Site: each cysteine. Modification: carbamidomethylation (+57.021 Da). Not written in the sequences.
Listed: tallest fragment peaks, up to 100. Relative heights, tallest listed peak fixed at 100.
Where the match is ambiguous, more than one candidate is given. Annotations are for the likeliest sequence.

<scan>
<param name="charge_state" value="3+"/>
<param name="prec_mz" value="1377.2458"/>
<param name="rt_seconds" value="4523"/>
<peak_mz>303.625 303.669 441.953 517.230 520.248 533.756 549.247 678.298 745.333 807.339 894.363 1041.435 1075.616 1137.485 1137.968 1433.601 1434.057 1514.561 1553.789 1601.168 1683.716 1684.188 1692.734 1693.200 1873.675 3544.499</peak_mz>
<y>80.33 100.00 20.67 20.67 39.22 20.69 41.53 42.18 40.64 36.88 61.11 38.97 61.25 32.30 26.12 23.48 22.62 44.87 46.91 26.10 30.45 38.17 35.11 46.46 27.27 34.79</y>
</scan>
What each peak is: 549.247 = y5 | 678.298 = y6 | 807.339 = y7 | 894.363 = y8 | 1041.435 = y9 | 1514.561 = y13 | 1873.675 = y16 | 1433.601 = y26++ | 1601.168 = y29++ | 1693.200 = y31++ | 745.333 = b7 | 1684.188 = y31-H2O++ | 520.248 = int. PSPTH
What it could be: {"VESSENVPSPTHPPVVIN(deam)AADDDEDDDDQFSEEGDETK": "likely, 75%"}
Neutral mass: 4128.716 Da

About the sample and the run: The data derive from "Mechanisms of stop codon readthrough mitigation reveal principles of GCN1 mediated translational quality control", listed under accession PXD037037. Organisms in this study: Caenorhabditis elegans and Homo sapiens. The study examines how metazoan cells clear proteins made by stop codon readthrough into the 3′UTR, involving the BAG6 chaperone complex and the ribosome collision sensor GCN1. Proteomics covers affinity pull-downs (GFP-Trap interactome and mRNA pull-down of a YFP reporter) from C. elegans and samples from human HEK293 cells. Digestion of the proteins employed trypsin. Spectra were acquired by HCD fragmentation; the instrument was Q Exactive HF.